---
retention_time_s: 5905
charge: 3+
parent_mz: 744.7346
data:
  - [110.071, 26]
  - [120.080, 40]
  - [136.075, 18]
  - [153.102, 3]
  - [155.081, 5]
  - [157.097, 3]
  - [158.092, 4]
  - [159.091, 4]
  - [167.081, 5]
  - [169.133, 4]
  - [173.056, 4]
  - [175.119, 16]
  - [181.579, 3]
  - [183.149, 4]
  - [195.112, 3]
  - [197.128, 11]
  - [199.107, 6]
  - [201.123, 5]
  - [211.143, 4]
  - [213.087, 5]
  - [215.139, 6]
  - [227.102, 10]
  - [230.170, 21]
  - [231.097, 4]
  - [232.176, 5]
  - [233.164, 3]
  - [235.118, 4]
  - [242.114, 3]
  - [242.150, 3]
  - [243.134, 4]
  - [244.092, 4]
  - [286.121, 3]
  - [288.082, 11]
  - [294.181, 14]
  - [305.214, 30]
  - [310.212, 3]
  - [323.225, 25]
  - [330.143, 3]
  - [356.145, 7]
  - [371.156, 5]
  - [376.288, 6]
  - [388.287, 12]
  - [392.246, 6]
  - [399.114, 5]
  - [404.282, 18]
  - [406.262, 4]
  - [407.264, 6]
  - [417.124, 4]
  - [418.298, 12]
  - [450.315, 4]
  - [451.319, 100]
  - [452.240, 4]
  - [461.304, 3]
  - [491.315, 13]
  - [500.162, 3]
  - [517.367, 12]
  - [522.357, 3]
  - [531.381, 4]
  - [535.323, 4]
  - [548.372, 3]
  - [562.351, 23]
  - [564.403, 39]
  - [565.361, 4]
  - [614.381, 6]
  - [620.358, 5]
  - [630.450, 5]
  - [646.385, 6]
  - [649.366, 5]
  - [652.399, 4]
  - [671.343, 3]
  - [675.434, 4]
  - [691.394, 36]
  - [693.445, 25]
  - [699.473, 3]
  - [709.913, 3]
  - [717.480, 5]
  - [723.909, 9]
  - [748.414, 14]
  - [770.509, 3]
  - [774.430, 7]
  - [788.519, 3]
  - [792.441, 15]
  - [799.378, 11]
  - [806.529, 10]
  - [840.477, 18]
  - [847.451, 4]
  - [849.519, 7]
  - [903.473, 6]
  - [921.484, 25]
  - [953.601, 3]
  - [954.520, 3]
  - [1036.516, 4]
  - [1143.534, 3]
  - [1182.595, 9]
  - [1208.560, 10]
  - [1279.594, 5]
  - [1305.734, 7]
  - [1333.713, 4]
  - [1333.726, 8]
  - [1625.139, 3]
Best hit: [TMTpro]-SVAETEN[Deamidated]GDAFLELK[TMTpro]
How sure: almost certain
Share of listed intensity explained: 48%
Taxon: Mus musculus
Neutral mass: 2231.182 Da
Residues the ladder does not order: G8-D9
Annotation:
120.080 → imm. F
173.056 → internal-N[Deamidated]G
213.087 → internal-ET-H2O
215.139 → internal-LE-CO
231.097 → internal-ET
243.134 → internal-LE
244.092 → internal-GDA
288.082 → internal-N[Deamidated]GD
305.214 → intact tag
392.246 → b1
417.124 → internal-EN[Deamidated]GD
451.319 → y1
491.315 → b2
562.351 → b3
564.403 → y2
675.434 → y3-H2O
691.394 → b4
693.445 → y3
774.430 → b5-H2O
788.519 → y4-H2O
792.441 → b5
806.529 → y4
903.473 → b6-H2O
921.484 → b6
953.601 → y5
1036.516 → b7
1208.560 → b9
1279.594 → b10

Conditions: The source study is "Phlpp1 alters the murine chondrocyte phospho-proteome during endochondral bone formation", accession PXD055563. The sample derives from Mus musculus. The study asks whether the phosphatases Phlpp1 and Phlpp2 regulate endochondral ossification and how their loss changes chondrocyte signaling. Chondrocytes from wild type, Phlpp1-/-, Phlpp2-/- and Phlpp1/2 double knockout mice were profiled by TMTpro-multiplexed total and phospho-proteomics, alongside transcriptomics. Sample details: material: chondrocytes; extract: total protein (unenriched); fraction: 05. Enzymatic digestion was performed using trypsin. Recorded on Orbitrap Fusion Lumos.